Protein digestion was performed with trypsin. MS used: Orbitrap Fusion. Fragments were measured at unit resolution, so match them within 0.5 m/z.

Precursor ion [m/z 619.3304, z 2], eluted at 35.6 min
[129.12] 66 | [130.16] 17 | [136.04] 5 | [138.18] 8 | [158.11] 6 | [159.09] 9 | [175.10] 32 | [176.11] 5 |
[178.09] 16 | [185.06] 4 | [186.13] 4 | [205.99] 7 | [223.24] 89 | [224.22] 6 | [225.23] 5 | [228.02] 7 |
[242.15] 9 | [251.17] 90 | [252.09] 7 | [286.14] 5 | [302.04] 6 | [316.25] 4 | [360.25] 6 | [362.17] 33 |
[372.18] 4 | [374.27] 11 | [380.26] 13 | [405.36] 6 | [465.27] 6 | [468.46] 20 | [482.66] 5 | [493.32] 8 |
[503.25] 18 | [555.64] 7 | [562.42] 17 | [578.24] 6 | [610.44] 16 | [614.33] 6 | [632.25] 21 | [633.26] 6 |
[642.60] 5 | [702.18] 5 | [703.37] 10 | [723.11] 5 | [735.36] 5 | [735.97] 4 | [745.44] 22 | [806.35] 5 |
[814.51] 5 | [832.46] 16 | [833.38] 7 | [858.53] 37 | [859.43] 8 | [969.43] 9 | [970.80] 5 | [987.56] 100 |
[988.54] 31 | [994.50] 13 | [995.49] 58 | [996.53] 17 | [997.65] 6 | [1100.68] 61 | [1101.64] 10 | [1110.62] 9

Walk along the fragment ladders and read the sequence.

A neutral mass of 1236.646 Da follows from the precursor at m/z 619.3304 with charge 2+.

y series from the C-terminal end, starting value H2O + H+ (19.018):
y1 175.10: +156.08 = R
y3 374.27: +199.17 = tentatively A + K/Q, order unknown
y4 503.25: +128.98 = E
y5 632.25: +129.00 = E
y6 745.44: +113.19 = L/I
y7 858.53: +113.09 = L/I
y8 987.56: +129.03 = E
y9 1100.68: +113.12 = L/I
Final y -> MH+: 136.97 = H

Reading the b ions from the N-terminus, with a proton (1.007) as the start:
b2 251.17: +250.16 = tentatively H + L/I, or S + Y, order unknown
b3 380.26: +129.09 = E
b4 493.32: +113.06 = L/I
b6 735.36: +242.04 = tentatively E + L/I, or K/Q + N, order unknown

What the steps support is HLELLEE(199.17 Da)R; they leave the rest open. Read L as L or I.

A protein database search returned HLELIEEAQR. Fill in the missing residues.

199.17 = AQ (calculated 199.096)
Its calculated mass is 1236.646 Da, and the precursor gives 1236.646.

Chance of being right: 0.99
Interpreted peaks:
- y1, 175.10
- y3, 374.27
- y4, 503.25
- y5, 632.25
- y6, 745.44
- y7, 858.53
- y8, 987.56
- y9, 1100.68
- b2, 251.17
- b3, 380.26
- b4, 493.32
- b6, 735.36
- b8 2+, 468.46
- y1-NH3, 158.11
- y2-NH3, 286.14
- y5-H2O, 614.33
- b3-H2O, 362.17
- a2, 223.24
- a4, 465.27
- p-H2O 2+, 610.44
- y5 isotope, 633.26
- y7 isotope, 859.43
- y8 isotope, 988.54
- y9 isotope, 1101.64